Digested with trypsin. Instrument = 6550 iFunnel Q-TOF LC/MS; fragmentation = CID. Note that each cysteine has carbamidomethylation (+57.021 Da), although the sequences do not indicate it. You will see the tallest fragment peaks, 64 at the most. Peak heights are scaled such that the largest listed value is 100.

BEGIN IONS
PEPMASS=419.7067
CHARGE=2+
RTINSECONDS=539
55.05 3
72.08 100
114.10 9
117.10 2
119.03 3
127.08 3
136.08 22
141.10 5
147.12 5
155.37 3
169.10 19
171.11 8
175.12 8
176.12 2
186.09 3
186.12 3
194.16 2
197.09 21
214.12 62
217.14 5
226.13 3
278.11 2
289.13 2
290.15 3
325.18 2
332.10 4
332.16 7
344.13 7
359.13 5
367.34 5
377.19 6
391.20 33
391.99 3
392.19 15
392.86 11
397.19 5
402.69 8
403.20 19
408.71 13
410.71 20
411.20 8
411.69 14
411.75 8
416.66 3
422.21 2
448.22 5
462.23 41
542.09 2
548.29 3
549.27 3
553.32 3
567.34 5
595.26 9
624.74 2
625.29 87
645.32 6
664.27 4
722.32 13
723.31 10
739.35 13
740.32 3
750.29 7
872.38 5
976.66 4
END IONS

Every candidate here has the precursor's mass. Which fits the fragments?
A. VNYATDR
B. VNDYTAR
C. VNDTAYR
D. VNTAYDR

Choice A, VNYATDR.

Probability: 0.99
Peak annotations: Imm-V at 72.08 | Imm-Y at 136.08 | y1 at 175.12 | a2 at 186.12 | b2-NH3 at 197.09 | b2 at 214.12 | internal-NY at 278.11 | y2 at 290.15 | b3 at 377.19 | y3 at 391.20 | parent-NH3++ at 411.20 | b4 at 448.22 | y4 at 462.23 | b5 at 549.27 | y5 at 625.29 | y6-NH3 at 722.32 | y6 at 739.35